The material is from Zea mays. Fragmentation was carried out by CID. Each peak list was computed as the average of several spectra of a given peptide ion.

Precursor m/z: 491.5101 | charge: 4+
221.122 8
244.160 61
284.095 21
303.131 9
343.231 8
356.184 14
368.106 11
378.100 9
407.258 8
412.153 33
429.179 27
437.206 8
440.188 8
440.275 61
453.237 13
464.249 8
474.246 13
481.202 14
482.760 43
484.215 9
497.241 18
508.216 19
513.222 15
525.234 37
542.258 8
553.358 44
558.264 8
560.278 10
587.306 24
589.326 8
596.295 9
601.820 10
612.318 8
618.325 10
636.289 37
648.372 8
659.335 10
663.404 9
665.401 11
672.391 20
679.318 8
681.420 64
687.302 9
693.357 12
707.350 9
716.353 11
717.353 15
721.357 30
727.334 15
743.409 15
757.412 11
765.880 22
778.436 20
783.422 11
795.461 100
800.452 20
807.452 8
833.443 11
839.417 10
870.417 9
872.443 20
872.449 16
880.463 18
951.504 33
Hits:
* IATFVDDHIAHHAQFLK	90%
PTMs: none; Theoretical neutral mass: 1962.0112 Da
What each peak is: y3 at 407.258; b10++ at 542.258; y5-NH3 at 589.326; b12++ at 679.318; y12-H2O++ at 707.350; y12++ at 716.353; y6 at 743.409; y13++ at 765.880; y14++ at 839.417; y7 at 880.463; y8 at 951.504